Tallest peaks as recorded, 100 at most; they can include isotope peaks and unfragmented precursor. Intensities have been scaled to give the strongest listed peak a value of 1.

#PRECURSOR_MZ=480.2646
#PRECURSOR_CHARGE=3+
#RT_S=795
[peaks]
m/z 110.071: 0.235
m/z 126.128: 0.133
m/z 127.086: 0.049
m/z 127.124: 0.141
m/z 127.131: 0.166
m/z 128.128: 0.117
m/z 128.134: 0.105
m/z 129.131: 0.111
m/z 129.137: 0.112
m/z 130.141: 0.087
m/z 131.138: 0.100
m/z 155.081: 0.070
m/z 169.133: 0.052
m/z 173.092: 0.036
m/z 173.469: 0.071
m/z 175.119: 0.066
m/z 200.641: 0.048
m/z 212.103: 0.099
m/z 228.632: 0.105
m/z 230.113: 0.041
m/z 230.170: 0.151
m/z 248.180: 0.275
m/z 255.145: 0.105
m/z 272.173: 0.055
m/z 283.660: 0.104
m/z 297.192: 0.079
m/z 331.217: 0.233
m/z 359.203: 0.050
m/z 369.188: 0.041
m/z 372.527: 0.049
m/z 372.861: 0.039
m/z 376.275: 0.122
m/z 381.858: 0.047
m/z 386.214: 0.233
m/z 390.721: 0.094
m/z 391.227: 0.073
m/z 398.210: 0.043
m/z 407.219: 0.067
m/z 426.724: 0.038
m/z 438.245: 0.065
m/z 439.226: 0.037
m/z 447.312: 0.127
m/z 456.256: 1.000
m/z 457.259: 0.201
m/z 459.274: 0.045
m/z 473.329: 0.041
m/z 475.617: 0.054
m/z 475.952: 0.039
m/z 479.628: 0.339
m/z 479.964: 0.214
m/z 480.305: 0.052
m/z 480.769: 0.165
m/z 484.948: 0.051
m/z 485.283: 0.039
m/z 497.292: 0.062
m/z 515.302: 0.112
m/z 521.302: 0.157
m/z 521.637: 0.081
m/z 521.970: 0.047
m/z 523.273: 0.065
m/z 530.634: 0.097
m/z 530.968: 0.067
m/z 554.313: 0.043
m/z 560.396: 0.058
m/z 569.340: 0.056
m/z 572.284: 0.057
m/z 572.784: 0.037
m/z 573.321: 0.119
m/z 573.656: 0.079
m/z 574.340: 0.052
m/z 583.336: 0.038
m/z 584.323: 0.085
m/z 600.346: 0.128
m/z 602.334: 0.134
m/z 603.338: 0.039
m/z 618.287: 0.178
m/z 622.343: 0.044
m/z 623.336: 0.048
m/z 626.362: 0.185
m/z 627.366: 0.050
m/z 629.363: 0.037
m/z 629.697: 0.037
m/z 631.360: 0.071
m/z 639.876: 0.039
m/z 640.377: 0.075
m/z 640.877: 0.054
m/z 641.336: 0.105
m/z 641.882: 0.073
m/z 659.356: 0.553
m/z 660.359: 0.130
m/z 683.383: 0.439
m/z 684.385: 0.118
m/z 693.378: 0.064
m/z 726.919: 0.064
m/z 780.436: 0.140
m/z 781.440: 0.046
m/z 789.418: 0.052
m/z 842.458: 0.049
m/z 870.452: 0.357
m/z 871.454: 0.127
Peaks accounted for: 126.13 (reporter ion) | 127.09 (internal GP-CO) | 127.12 (reporter ion) | 127.13 (reporter ion) | 128.13 (reporter ion) | 128.13 (reporter ion) | 129.13 (reporter ion) | 129.14 (reporter ion) | 130.14 (reporter ion) | 131.14 (reporter ion) | 155.08 (internal GP) | 175.12 (y1) | 212.10 (internal GPG) | 228.63 (y4++) | 230.17 (tag ion) | 255.15 (y2-NH3) | 272.17 (y2) | 331.22 (b1) | 359.20 (y3) | 390.72 (y8++) | 438.25 (y4-H2O) | 439.23 (y4-NH3) | 456.26 (y4) | 457.26 (y4 iso1) | 497.29 (b3-H2O) | 515.30 (b3) | 569.34 (y5) | 574.34 (a4) | 584.32 (b4-H2O) | 602.33 (b4) | 603.34 (b4 iso1) | 626.36 (y6) | 627.37 (y6 iso1) | 631.36 (a5) | 659.36 (b5) | 660.36 (b5 iso1) | 683.38 (y7) | 684.39 (y7 iso1) | 780.44 (y8) | 781.44 (y8 iso1) | 842.46 (a8) | 870.45 (b8) | 871.45 (b8 iso1)
Candidate: (tmt)-TPSSGPGGLPSPR
Est. probability: 99%
Competing matches: none
Mods: a TMT 6/10/11-plex tag on the N-terminus
Elemental formula: C59[13C]4H104N17[15N]O20
Monoisotopic mass: 1437.7779 Da
Precursor error: -4.1 ppm
Share of listed intensity explained: 57%
Cleavages seen: 11 of 12
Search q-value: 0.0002
Organism: Chaetomium thermophilum
Measured neutral mass: 1437.772 Da
Order taken from the database: P2-S3

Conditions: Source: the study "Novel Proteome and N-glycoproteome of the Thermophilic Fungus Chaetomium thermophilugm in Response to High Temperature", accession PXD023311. The sample was prepared from Thermochaetoides thermophila. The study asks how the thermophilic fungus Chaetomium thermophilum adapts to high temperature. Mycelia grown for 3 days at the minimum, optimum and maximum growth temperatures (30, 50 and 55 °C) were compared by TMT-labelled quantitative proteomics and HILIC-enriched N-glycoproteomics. Recorded for this sample: strain: CGMCC 3.17990; material: mycelium; medium: CCM medium; time: 3 days growth; temperature: 30, 50 and 55 °C mixed in one TMT set; fraction: 15. The peptides result from digestion with trypsin. Acquisition details: instrument Q Exactive Plus, fragmentation HCD.